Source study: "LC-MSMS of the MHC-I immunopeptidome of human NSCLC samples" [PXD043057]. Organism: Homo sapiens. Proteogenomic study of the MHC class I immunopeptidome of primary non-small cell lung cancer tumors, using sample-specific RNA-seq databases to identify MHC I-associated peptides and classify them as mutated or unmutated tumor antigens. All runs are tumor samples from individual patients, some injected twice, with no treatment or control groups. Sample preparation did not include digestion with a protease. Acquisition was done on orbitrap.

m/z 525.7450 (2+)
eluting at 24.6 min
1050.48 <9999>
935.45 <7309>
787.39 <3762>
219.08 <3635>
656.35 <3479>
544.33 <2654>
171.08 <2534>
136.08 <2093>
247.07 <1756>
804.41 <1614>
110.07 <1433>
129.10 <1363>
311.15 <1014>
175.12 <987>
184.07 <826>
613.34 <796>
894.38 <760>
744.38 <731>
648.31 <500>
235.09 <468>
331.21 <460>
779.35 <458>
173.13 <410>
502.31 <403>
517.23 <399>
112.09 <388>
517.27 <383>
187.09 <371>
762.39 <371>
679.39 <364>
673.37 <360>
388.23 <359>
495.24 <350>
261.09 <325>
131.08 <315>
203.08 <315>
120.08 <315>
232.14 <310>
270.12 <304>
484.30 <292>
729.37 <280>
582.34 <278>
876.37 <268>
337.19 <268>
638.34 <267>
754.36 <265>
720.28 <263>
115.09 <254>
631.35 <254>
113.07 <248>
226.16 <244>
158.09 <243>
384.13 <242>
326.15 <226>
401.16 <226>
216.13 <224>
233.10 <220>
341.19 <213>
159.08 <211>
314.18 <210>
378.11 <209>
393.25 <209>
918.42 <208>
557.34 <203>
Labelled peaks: 175.12 [y1], 232.14 [y2], 331.21 [y3], 544.33 [y5], 673.37 [y6], 337.19 [y6²⁺], 804.41 [y7], 935.45 [y8], 247.07 [b2], 378.11 [b3], 720.28 [b6], 876.37 [b8], 158.09 [y1-NH3], 314.18 [y3-NH3], 656.35 [y6-NH3], 787.39 [y7-NH3], 918.42 [y8-NH3], 219.08 [a2], 517.23 [prec-NH3²⁺], 1050.48 [prec], 233.10 [internal-ME-CO], 261.09 [internal-ME], 112.09 [imm R-NH3]
Best hit: DMMEGRVGR (99%)
Elemental formula: C40H71N15O14S2
Monoisotopic mass: 1049.4746 Da
Matched intensity: 65%
Bond coverage: 7 of 8
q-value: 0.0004
Measured neutral mass: 1049.475 Da